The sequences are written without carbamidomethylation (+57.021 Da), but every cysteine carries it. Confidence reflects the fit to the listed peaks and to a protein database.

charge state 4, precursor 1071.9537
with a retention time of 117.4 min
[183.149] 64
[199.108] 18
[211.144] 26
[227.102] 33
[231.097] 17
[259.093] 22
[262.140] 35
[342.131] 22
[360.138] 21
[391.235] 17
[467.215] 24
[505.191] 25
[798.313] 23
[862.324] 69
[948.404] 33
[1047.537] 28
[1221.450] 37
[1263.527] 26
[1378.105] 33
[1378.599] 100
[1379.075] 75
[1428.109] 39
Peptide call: EETPEYDADGNPIVTEDDEDEDDQANMSLAAMEAALKDK
Posterior probability: 60%
Peak labels:
- 231.10: a2
- 259.09: b2
- 262.14: y2
- 342.13: b3-H2O
- 360.14: b3
- 505.19: int. PEYD
- 1047.54: y10
- 1221.45: b11
- 1378.11: y25 2+
- 1378.60: y25 2+ M+1

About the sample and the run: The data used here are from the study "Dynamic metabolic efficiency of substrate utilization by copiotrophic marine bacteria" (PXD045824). The study's record names Alteromonas macleodii and Ruegeria pomeroyi DSS-3. Sample conditions: strain: DSS-3; material: cells; medium: acetate. Digested with trypsin. Acquisition instrument: Orbitrap Fusion.